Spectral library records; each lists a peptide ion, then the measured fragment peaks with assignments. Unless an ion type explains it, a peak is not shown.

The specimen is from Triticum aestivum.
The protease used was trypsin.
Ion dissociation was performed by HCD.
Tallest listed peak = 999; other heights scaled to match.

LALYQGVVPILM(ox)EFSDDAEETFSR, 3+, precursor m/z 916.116
moz:120.081 | h:999 | annotation:F immonium
moz:136.076 | h:532 | annotation:Y immonium
moz:157.134 | h:135 | annotation:a2
moz:169.134 | h:178 | annotation:int(VP-CO)
moz:175.120 | h:474 | annotation:y1
moz:183.150 | h:412 | annotation:int(PI-CO)
moz:185.130 | h:288 | annotation:b2
moz:197.129 | h:175 | annotation:int(VP)
moz:211.145 | h:311 | annotation:int(PI)
moz:277.085 | h:180 | annotation:int(M(ox)E)
moz:285.158 | h:262 | annotation:int(QGV)
moz:298.214 | h:252 | annotation:b3
moz:324.230 | h:202 | annotation:int(PIL)
moz:390.173 | h:189 | annotation:int(LM(ox)E)
moz:409.220 | h:128 | annotation:y3
moz:510.271 | h:304 | annotation:y4
moz:600.311 | h:218 | annotation:int(PILM(ox)E)
moz:639.307 | h:316 | annotation:y5
moz:768.351 | h:272 | annotation:y6
moz:839.389 | h:273 | annotation:y7
moz:844.497 | h:235 | annotation:b8
moz:951.917 | h:145 | annotation:y16++
moz:954.420 | h:422 | annotation:y8
moz:1069.459 | h:253 | annotation:y9
moz:1156.486 | h:900 | annotation:y10
moz:1303.543 | h:444 | annotation:y11
moz:1432.576 | h:194 | annotation:y12
Confidence: secure

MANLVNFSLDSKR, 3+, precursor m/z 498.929
moz:120.081 | h:999 | annotation:F immonium
moz:158.093 | h:58 | annotation:y1-NH3
moz:175.090 | h:233 | annotation:a2
moz:175.119 | h:444 | annotation:y1
moz:203.085 | h:119 | annotation:b2
moz:299.174 | h:102 | annotation:int(ANL)
moz:317.128 | h:101 | annotation:b3
moz:327.205 | h:55 | annotation:int(NLV)
moz:390.247 | h:129 | annotation:y3
moz:505.280 | h:87 | annotation:y4
moz:705.392 | h:203 | annotation:y6
moz:852.457 | h:152 | annotation:y7
moz:966.502 | h:304 | annotation:y8
moz:1065.574 | h:133 | annotation:y9
Confidence: secure